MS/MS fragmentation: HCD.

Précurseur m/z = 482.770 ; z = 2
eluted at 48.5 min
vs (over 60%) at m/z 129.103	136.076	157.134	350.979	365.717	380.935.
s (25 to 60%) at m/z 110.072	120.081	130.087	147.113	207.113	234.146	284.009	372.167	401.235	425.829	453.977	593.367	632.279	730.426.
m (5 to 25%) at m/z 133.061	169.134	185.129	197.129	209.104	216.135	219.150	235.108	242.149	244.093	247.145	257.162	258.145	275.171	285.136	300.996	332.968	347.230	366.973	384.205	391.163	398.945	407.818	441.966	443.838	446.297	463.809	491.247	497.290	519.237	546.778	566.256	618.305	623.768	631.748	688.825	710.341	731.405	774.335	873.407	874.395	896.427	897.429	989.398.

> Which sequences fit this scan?
YAHFVLSK
Match probability: 90%
Competing matches: none in contention

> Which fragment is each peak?
147.113: y1; 234.146: y2; 347.230: y3; 446.297: y4; 593.367: y5; 730.426: y6; 365.717: y6²⁺; 401.235: y7²⁺; 235.108: b2; 372.167: b3; 519.237: b4; 618.305: b5; 129.103: y1-H2O; 130.087: y1-NH3; 216.135: y2-H2O; 207.113: a2; 209.104: int(AH); 219.150: int(FV-CO); 247.145: int(FV); 285.136: int(HF); 384.205: int(HFV); 497.290: int(HFVL); 110.072: H immonium; 120.081: F immonium; 136.076: Y immonium